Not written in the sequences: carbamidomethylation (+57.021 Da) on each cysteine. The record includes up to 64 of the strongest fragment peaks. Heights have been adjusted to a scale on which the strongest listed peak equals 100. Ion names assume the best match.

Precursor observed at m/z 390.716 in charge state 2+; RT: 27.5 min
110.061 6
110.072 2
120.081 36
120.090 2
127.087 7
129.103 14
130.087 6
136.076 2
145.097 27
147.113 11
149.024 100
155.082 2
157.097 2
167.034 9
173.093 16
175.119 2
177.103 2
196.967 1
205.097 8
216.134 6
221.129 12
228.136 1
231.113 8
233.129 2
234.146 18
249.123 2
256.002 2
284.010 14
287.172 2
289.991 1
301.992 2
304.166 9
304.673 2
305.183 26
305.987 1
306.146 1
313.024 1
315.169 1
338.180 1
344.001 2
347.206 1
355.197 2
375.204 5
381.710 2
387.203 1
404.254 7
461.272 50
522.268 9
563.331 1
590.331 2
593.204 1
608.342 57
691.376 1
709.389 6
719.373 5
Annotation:
y(6)	608.342
y(5)	461.272
imm F	120.081
a(2)	145.097
y(3)	305.183
y(2)	234.146
b(2)	173.093
y(1)-18	129.103
internal TF-28	221.129
y(1)	147.113
internal FGV	304.166
internal FG	205.097
internal TF-18	231.113
y(4)	404.254
y(7)	709.389
y(2)-18	216.134
y(1)-17	130.087
internal FGVA	375.204
internal FG-28	177.103
b(2)-18	155.082
internal TF	249.123
y(3)-18	287.172
internal GV	157.097
parent-18(2+)	381.710
y(6)(2+)	304.673
y(7)(2+)	355.197
y(6)-18	590.331
internal GVA	228.136
y(7)-18	691.376
internal TFG	306.146
internal GVAS	315.169
Plausible peptides: {"ATFGVASK": "99%"}
Modified residues: none; Molecular formula: C35H57N9O11; Bonds covered: 7 of 7; Protein's organism: Homo sapiens

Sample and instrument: Species sampled: Homo sapiens. Dissociation method: HCD.